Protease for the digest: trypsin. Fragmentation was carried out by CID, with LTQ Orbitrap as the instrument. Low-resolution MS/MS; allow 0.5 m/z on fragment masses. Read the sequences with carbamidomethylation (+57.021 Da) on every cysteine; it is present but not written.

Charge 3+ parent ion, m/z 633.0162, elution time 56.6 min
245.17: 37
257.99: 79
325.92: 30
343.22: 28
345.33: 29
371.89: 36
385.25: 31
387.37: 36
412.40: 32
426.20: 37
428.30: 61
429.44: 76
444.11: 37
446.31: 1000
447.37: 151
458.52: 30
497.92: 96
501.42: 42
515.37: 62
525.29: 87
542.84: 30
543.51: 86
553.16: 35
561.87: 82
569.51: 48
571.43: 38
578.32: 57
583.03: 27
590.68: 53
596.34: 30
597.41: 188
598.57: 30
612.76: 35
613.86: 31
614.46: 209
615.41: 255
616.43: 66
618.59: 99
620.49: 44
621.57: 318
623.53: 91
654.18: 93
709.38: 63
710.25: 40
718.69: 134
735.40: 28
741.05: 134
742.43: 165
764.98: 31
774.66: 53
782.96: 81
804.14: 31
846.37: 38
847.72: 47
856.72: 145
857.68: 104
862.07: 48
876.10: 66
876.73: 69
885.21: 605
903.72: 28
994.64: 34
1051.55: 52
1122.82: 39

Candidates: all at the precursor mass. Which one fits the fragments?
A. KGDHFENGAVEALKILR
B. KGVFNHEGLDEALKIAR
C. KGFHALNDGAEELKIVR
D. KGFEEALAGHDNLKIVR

It's D: KGFEEALAGHDNLKIVR. Matches among the b and y ions: 3 for A, 6 for B, 9 for C and 22 for D.

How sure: confident, 99%
Identified fragments:
885.21: y16(2+)
742.43: y6
856.72: y15(2+)
718.69: y13(2+)
618.59: y11(2+)
497.92: y8(2+)
654.18: y12(2+)
561.87: y10(2+)
782.96: y14(2+)
515.37: y4
578.32: b11(2+)
1051.55: y9
862.07: b16(2+)
1122.82: y10
846.37: b8
387.37: y3
994.64: y8